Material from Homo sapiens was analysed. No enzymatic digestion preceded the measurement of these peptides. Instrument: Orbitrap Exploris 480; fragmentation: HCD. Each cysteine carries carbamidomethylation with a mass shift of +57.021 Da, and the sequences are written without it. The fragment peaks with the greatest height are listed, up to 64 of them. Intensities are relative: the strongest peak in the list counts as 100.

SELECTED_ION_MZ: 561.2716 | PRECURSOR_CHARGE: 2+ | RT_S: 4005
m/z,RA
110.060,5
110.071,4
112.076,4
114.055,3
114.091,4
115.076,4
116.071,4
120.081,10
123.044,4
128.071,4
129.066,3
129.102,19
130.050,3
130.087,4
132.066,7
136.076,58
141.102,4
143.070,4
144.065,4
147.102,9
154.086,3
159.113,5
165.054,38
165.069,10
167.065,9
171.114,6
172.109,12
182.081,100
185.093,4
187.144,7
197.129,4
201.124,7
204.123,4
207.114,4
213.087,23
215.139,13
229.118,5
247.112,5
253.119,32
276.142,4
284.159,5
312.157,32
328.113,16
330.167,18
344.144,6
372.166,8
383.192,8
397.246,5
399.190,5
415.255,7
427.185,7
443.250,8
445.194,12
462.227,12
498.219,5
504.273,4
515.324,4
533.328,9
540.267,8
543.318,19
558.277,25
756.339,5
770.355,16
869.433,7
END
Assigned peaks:
- 182.081: y1
- 253.119: y2
- 215.139: b2
- 330.167: b3
- 443.250: b4
- 558.277: b5
- 770.355: b7
- 869.433: b8
- 197.129: b2-H2O
- 312.157: b3-H2O
- 540.267: b5-H2O
- 187.144: a2
- 415.255: a4
- 171.114: int. VA
- 185.093: int. DP-CO
- 201.124: int. DI-CO
- 213.087: int. DP
- 229.118: int. DI
- 328.113: int. DPD
- 344.144: int. DID
- 383.192: int. PDVA
- 427.185: int. DPDV
- 445.194: int. TDID
- 136.076: Imm-Y
Leading candidate: LTDIDPDVAY (confidence 99%)
Modified residues: none | Calculated monoisotopic mass: 1120.5288 Da | Mass error: -0.2 ppm | Backbone bonds with an ion: 7 of 9 | Taxon: Homo sapiens | Measured neutral mass: 1120.529 Da | Order not fixed by the main ion series: L1-T2, P6-D7